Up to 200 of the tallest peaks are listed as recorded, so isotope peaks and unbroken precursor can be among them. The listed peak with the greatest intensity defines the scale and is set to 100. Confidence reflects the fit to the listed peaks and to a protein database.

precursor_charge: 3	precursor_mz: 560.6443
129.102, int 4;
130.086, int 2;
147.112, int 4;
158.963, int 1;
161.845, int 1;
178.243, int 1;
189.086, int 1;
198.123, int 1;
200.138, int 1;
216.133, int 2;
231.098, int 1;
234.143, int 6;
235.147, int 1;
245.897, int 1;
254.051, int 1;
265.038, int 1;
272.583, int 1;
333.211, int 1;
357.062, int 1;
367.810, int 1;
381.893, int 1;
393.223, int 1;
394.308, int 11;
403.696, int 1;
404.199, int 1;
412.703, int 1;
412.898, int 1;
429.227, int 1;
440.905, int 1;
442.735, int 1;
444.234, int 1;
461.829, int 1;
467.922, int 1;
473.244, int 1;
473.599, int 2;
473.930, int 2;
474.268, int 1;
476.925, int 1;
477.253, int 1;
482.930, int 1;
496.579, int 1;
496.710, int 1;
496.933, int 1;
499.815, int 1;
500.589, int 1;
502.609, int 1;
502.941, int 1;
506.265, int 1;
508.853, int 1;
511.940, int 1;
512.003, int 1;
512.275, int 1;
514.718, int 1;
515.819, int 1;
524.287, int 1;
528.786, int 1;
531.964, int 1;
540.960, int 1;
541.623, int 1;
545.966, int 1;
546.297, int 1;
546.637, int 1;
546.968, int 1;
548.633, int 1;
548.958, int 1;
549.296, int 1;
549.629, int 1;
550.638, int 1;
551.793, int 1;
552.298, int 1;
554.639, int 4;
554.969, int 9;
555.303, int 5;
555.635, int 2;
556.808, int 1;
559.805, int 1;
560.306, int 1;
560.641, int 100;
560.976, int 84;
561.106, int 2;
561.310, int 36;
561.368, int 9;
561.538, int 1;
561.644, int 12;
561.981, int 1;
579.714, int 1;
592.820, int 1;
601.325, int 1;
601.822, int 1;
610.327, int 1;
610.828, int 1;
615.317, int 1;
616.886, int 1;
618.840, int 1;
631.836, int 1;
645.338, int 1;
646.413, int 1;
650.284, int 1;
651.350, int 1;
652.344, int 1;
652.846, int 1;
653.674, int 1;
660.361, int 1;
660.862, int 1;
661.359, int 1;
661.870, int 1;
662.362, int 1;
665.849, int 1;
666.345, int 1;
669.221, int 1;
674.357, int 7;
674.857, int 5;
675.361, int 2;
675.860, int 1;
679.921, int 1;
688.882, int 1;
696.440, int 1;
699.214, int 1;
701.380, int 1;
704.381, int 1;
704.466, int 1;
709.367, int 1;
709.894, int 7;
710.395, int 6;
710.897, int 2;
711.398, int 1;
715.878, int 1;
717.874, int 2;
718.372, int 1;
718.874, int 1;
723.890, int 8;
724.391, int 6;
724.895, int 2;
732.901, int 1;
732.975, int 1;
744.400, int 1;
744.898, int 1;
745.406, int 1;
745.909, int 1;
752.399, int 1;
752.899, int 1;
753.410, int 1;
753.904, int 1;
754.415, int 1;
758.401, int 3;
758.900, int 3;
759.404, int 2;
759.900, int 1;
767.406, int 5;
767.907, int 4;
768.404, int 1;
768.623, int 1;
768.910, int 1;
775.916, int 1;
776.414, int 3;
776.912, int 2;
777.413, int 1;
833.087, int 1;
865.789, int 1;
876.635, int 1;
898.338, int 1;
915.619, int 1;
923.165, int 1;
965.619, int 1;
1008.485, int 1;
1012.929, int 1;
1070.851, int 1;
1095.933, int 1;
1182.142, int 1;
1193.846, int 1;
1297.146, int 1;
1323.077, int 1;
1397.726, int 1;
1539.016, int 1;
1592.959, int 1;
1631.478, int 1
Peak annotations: y1-H2O (129.102), y1-NH3 (130.086), y1 (147.112), internal-KA (200.138), y2-H2O (216.133), y2 (234.143), y2 13C (235.147), y3 (333.211), b6^2 (403.696), b6^2 13C (404.199), y9^2 (515.819), b8^2 (524.287), prec-H2O^3 (554.639), prec-NH3^3 (554.969), prec-NH3^3 13C (555.303), prec-NH3^3 13C2 (555.635), prec^3 (560.641), prec^3 13C (560.976), prec^3 13C2 (561.310), prec^3 13C3 (561.644), b10-H2O^2 (601.325), b10-H2O^2 13C (601.822), b10^2 (610.327), b10^2 13C (610.828), b5 (650.284), y11^2 (661.870), y11^2 13C (662.362), b11-NH3^2 (665.849), b11^2 (674.357), b11^2 13C (674.857), b11^2 13C2 (675.361), b11^2 13C3 (675.860), b12^2 (723.890), b12^2 13C (724.391), b12^2 13C2 (724.895), b13-H2O^2 (758.401), b13-H2O^2 13C (758.900), b13-H2O^2 13C2 (759.404), b13-H2O^2 13C3 (759.900), b13^2 (767.406), b13^2 13C (767.907), b13^2 13C2 (768.404), b13^2 13C3 (768.910)
Suggested sequence: SNRYERLKATQVSK (0.99)
Chemical formula: C71H122N24O23 | Precursor mass error: -0.2 ppm | Intensity explained: 76% | Source protein: Gelsolin (GSN, P06396) | Species: Homo sapiens | Residues whose order the peaks leave open: S1-R3, Y4-E5, L7-K8, A9-T10

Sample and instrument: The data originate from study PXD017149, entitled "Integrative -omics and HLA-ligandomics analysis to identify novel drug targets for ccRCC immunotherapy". The sample material stems from Homo sapiens. Sample details: material: tumor tissue; clinical group: clear cell renal cell carcinoma; extract: HLA class II peptides (Tü39 and L243 immunoprecipitation). Measurement was carried out with no protease digestion. Spectra were acquired by HCD fragmentation; the instrument was LTQ Orbitrap.